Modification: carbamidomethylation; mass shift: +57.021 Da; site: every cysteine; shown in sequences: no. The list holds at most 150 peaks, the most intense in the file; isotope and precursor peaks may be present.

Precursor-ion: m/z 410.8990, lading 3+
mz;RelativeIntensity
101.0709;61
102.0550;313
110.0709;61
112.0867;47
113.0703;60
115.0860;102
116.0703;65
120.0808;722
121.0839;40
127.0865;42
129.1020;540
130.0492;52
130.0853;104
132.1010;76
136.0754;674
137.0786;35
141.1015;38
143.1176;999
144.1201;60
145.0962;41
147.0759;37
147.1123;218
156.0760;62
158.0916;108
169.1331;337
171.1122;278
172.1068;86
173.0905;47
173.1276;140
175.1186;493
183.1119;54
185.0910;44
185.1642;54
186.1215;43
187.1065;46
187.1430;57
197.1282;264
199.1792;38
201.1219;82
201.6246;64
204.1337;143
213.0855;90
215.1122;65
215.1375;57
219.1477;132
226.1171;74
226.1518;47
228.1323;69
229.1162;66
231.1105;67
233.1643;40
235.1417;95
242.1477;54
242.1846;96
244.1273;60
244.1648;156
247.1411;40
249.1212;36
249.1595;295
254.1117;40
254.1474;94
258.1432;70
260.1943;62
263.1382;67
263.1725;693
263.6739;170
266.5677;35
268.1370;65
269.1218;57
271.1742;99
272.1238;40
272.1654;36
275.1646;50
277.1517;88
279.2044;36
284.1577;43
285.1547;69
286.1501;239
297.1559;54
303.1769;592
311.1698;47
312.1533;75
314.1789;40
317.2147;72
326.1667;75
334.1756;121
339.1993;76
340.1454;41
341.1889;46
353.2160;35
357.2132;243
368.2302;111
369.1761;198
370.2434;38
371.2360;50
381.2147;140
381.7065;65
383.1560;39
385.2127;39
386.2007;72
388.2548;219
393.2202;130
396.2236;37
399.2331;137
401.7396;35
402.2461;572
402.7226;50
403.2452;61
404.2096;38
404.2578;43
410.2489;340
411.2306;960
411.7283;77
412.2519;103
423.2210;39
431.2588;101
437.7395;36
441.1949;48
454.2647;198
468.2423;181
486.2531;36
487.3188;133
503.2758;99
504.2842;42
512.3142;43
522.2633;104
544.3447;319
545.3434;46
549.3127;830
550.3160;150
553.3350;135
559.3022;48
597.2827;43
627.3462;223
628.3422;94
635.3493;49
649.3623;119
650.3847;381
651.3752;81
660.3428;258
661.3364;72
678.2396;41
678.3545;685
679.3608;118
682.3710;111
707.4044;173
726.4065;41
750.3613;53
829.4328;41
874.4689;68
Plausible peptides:
1. LKDPVEFVQR 99%
Mods: none
Mass error: -1.3 ppm
Share of listed intensity explained: 32%
Cleavages seen: 9 of 9
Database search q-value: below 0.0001
Taxon: Marchantia polymorpha
Observed mass: 1229.675 Da
Interpreted peaks: 101.0709 (Q immonium), 102.0550 (E immonium), 112.0867 (R-NH3 immonium), 120.0808 (F immonium), 121.0839 (F immonium M+1), 158.0916 (y1-NH3), 175.1186 (y1), 242.1846 (b2), 275.1646 (y4++), 286.1501 (y2-NH3), 303.1769 (y2), 312.1533 (DPV internal), 339.1993 (b3-H2O), 357.2132 (b3), 385.2127 (y3-NH3), 402.2461 (y3), 437.7395 (y7++), 441.1949 (DPVE internal), 454.2647 (b4), 486.2531 (y8-H2O++), 549.3127 (y4), 550.3160 (y4 M+1), 553.3350 (b5), 559.3022 (y9++), 660.3428 (y5-H2O), 661.3364 (y5-NH3), 678.3545 (y5), 679.3608 (y5 M+1), 682.3710 (b6), 829.4328 (b7), 874.4689 (y7)

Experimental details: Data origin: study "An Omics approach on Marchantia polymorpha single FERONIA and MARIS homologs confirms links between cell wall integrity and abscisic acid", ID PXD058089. The sample was taken from Marchantia polymorpha. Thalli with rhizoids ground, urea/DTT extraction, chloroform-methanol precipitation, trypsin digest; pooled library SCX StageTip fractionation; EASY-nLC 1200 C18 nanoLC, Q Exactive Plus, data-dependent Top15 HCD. Conditions of this sample: run type: fraction series; material: thallus with rhizoids; pooled conditions: Tak-1, Tak-2, Mpfer-1, Mpmri-1; extract: strong cation exchange fractionation; fraction: SCX fraction 8. enzyme=trypsin. Instrument: Q Exactive Plus; fragmentation: HCD.